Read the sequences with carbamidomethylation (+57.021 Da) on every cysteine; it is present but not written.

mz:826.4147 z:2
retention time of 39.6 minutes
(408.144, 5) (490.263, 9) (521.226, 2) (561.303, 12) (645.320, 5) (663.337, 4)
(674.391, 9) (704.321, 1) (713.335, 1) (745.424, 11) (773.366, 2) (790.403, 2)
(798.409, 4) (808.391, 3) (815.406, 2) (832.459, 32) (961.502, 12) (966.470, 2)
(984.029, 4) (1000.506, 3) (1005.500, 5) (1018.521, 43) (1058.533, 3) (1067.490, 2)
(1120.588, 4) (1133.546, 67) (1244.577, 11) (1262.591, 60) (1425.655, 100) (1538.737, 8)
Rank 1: ILYEDGESALASLDR
P(correct): 99%
Lower-ranked matches: none found
PTMs: none | Formula: C71H114N18O27 | Calculated mass: 1650.8101 Da | Precursor error: +2.9 ppm | Share of listed intensity explained: 91% | Backbone bonds with an ion: 11 of 14 | Neutral mass: 1650.815 Da
Matched peaks:
- 490.26: y4
- 561.30: y5 +A
- 674.39: y6 +L
- 745.42: y7 +A
- 832.46: y8 +S
- 961.50: y9 +E
- 1018.52: y10 +G
- 1133.55: y11 +D
- 1262.59: y12 +E
- 1425.66: y13 +Y
- 713.34: y13^2
- 1538.74: y14 +L
- 1000.51: y10-H2O
- 1244.58: y12-H2O
- 704.32: y13-H2O^2
- 408.14: internal-YED
- 521.23: internal-LYED

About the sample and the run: Sample: Arabidopsis thaliana. Recorded for this sample: strain: Col-0; time: 2.5 weeks growth; medium: soil, 16 hour photoperiod. The sample was digested using trypsin. The instrument was Q Exactive.